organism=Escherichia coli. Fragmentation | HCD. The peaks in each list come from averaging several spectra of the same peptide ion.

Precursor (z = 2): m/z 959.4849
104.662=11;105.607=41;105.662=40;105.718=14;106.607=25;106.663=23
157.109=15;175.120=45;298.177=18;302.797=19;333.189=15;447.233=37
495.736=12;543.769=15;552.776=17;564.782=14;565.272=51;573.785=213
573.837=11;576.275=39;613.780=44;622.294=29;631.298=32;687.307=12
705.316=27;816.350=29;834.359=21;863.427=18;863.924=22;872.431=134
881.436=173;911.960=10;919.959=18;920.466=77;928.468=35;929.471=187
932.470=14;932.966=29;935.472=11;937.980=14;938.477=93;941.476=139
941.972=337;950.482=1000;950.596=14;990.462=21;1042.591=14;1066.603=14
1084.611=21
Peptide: LTTIVEDRREEENSAR - 0.99
PTMs: none
Elemental formula: C77H132N26O31
Calculated mass: 1916.9552 Da
Explained intensity: 56%
Backbone bonds with an ion: 9 of 15
Stretches of unproven order: L1-E6, S14-A15
Fragment matches: 157.109 -> y1-H2O | 175.120 -> y1 | 298.177 -> b3-H2O | 333.189 -> y3 | 447.233 -> y4 | 495.736 -> y8(2+) | 564.782 -> y9-H2O(2+) | 565.272 -> y9-NH3(2+) | 573.785 -> y9(2+) | 576.275 -> y5 | 622.294 -> y10-H2O(2+) | 631.298 -> y10(2+) | 687.307 -> y6-H2O | 705.316 -> y6 | 816.350 -> y7-H2O | 834.359 -> y7 | 863.427 -> b15-H2O(2+) | 863.924 -> b15-NH3(2+) | 872.431 -> b15(2+) | 950.482 -> p-H2O(2+) | 990.462 -> y8 | 1066.603 -> b9-H2O | 1084.611 -> b9